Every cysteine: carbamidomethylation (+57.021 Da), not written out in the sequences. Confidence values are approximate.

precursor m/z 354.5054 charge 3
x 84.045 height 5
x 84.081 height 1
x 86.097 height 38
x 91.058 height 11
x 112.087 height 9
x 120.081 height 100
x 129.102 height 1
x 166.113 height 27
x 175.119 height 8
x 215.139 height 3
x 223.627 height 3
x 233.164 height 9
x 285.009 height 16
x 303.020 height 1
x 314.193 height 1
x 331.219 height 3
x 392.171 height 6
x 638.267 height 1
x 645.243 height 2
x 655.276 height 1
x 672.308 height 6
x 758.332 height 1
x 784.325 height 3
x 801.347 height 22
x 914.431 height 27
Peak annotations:
175.12,y1 +R
331.22,y2 +R
166.11,y2++
223.63,y3++ +D
672.31,y5 +N[Ammonia-loss]E
801.35,y6 +E
914.43,y7 +L
314.19,y2-NH3
655.28,y5-NH3
784.33,y6-NH3
392.17,y6-H2O++
233.16,a2
84.05,immonium E-H2O
86.10,immonium L/I
112.09,immonium R-NH3
120.08,immonium F
First choice: FLEN[Ammonia-loss]EDRR - medium, 75%

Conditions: Sample source (organism): Homo sapiens. Proteins were subjected to digestion with trypsin. What were the spectra measured on? Q Exactive. Fragment m/z values are singly charged equivalents where a charge could be assigned, and as recorded otherwise.